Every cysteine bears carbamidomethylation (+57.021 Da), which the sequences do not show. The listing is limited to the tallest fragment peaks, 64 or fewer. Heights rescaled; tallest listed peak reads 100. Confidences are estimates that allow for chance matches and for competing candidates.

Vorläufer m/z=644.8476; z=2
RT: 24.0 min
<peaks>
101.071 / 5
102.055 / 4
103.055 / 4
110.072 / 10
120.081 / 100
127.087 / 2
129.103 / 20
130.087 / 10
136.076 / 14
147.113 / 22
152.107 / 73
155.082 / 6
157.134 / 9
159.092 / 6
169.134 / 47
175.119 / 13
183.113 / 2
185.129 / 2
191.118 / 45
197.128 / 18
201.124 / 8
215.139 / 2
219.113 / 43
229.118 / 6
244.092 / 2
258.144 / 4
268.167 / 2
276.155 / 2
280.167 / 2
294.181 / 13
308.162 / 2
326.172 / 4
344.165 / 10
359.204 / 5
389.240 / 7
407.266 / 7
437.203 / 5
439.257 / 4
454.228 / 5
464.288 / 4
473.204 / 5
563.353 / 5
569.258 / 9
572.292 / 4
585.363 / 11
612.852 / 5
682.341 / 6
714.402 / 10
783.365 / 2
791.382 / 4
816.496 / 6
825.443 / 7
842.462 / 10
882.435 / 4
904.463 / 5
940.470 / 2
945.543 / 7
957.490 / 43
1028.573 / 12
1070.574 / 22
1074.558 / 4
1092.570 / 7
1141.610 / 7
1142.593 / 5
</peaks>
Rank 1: FAIDQEK[Crotonyl]LEK [high, 90%]
Modified residues: crotonylation on K7 | Formula: C59H93N13O19 | Monoisotopic mass: 1287.6711 Da | Error: +7.4 ppm | Backbone bonds with an ion: 9 of 9 | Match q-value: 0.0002 | Protein: Transaldolase B (talB, P0A871) | Position in protein: 302-311 | Observed mass: 1287.681 Da
Peak annotations:
- imm F, 120.08
- a2, 191.12
- b2, 219.11
- y7, 957.49
- y1, 147.11
- y8, 1070.57
- y1-18, 129.10
- y4, 585.36
- y1-17, 130.09
- y6, 842.46
- y5, 714.40
- int. DQEK[Crotonyl], 569.26
- int. AI-28, 157.13
- int. ID-28, 201.12
- y9, 1141.61
- y6-17, 825.44
- y3, 389.24
- int. ID, 229.12
- int. QEK[Crotonyl], 454.23
- imm Q, 101.07
- y2-18, 258.14
- int. EK[Crotonyl], 326.17
- b7-18, 882.44
- int. EK[Crotonyl]L, 439.26
- imm E, 102.06
- int. EK[Crotonyl]-18, 308.16
- y2, 276.16
- int. AI, 185.13
- int. DQ, 244.09
- y7-17, 940.47

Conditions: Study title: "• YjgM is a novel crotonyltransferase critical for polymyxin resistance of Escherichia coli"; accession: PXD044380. The sample is from Escherichia coli. Experimental condition: material: whole-cell protein; genotype: wild type; extract: crotonyl-lysine peptide enrichment. Cleavage enzyme: trypsin. Fragmentation: HCD; instrument: Q Exactive.